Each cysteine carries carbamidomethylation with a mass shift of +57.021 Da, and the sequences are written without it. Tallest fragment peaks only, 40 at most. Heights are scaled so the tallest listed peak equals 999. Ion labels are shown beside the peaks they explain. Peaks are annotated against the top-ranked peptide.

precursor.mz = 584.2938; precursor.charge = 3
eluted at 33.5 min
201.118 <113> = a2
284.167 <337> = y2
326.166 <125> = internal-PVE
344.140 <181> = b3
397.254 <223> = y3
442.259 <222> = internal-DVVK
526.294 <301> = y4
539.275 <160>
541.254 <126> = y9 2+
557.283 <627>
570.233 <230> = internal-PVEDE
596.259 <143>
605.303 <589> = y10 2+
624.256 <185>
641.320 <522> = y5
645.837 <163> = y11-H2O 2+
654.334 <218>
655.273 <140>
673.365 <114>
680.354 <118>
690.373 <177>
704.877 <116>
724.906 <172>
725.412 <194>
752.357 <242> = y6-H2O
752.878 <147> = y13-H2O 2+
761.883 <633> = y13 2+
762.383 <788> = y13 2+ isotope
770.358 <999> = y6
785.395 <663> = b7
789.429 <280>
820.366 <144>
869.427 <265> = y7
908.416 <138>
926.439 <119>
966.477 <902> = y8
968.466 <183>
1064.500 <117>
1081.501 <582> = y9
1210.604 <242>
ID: DIDVVKDPVEDELHK
Confidence in the match: firm
Elemental formula: C76H123N19O28; Precursor mass error: -10.8 ppm; Matched intensity: 70%; Bond coverage: 11 of 14; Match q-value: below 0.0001; Order not shown by the fragments: D1-I2, H14-K15

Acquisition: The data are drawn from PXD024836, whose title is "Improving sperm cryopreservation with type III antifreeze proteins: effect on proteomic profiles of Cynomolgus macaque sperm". Conditions of this sample: organism: Macaca fascicularis; material: sperm. The digest was prepared with trypsin. For these measurements the instrument was timsTOF Pro.